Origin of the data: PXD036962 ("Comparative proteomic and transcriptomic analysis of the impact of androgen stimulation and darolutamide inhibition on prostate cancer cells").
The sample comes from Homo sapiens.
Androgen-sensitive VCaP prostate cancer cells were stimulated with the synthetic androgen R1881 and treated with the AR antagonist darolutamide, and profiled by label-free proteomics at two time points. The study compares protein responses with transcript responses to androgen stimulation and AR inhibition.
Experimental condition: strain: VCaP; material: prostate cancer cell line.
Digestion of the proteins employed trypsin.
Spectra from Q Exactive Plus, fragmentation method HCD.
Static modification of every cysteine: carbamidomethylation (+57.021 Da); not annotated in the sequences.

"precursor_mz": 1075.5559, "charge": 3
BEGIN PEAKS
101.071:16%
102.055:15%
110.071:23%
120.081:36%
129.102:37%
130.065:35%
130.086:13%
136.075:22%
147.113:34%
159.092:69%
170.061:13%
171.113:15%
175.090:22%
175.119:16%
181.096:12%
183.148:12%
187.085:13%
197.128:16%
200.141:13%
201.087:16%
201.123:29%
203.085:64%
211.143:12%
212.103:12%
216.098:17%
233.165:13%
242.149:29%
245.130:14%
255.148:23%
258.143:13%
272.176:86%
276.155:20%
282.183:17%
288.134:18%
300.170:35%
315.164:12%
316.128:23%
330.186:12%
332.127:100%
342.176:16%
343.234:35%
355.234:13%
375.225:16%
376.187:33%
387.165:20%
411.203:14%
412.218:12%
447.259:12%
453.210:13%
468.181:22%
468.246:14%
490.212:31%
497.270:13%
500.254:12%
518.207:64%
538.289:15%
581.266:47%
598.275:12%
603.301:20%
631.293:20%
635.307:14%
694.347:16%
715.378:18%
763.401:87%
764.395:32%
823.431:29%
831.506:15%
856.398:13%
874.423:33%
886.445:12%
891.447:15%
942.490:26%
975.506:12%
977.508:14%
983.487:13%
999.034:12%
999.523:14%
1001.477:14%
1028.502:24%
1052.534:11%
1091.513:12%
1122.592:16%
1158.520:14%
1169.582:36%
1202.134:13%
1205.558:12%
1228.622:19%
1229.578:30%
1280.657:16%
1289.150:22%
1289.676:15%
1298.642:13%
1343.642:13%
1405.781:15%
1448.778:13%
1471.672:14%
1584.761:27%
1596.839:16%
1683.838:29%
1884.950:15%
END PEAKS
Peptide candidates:
1) MAEWIQQNNILSIVLQDSLHQPQYVEK (prob. 0.99)
Monoisotopic mass: 3223.6336 Da
Matched intensity: 41%
Bond coverage: 16 of 26
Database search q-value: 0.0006
From protein: Ubiquitin carboxyl-terminal hydrolase 9Y (USP9Y, O00507)
Residues: 387-413
Organism: Homo sapiens
Ions assigned: immonium Q = 101.071 | immonium E = 102.055 | immonium H = 110.071 | y1-H2O = 129.102 | y1-NH3 = 130.086 | immonium Y = 136.075 | y1 = 147.113 | immonium W = 159.092 | a2 = 175.090 | b2 = 203.085 | y2-H2O = 258.143 | y2 = 276.155 | b3 = 332.127 | internal NNI = 342.176 | y3 = 375.225 | internal AEW = 387.165 | internal DSLH = 453.210 | a4 = 490.212 | b4 = 518.207 | y4 = 538.289 | b5 = 631.293 | y6 = 763.401 | y7-NH3 = 874.423 | y7 = 891.447 | y16(2+) = 942.490 | y17(2+) = 999.034 | y8 = 1028.502 | y10 = 1228.622 | y22-NH3(2+) = 1289.150 | y11 = 1343.642 | y14 = 1683.838